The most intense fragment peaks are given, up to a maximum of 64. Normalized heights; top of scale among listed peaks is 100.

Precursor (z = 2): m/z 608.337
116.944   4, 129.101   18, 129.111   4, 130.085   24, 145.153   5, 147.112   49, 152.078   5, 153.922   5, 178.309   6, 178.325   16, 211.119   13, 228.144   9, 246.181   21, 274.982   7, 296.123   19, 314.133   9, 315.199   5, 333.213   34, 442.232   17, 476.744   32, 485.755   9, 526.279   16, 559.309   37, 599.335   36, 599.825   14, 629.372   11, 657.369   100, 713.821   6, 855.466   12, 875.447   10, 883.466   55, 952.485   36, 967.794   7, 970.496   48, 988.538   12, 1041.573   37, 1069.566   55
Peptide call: ARLSTQPESVK
Estimated confidence: almost certain
Modified residues: none
Calculated mass: 1214.6619 Da
Explained intensity: 92%
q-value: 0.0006
From protein: Ribosomal RNA-processing protein 7 C-terminal domain-containing protein (FGENESH: predicted gene_17.140, A0A0K3CVS7)
Species: Rhodotorula toruloides
Order taken from the database: A1-R2, S4-Q6, P7-E8
Peak annotations:
y1-H2O 129.101
y1-NH3 130.085
y1 147.112
b2-NH3 211.119
b2 228.144
y2 246.181
int PES-H2O 296.123
int PES 314.133
y3-H2O 315.199
y3 333.213
b8++ 442.232
b9-H2O++ 476.744
b9++ 485.755
b10-H2O++ 526.279
y5 559.309
prec-H2O++ 599.335
prec-NH3++ 599.825
a6 629.372
b6 657.369
a8 855.466
y8 875.447
b8 883.466
b9-H2O 952.485
b9 970.496
y9 988.538
a10 1041.573
b10 1069.566

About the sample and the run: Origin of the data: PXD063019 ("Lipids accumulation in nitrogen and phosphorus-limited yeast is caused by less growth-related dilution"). The study's record names Yarrowia lipolytica and Rhodotorula toruloides. Sample details: strain: IFO0880; material: cells; method: label-free data-dependent acquisition, Orbitrap Fusion Lumos. Digestion of the proteins employed trypsin. Frag. method: HCD.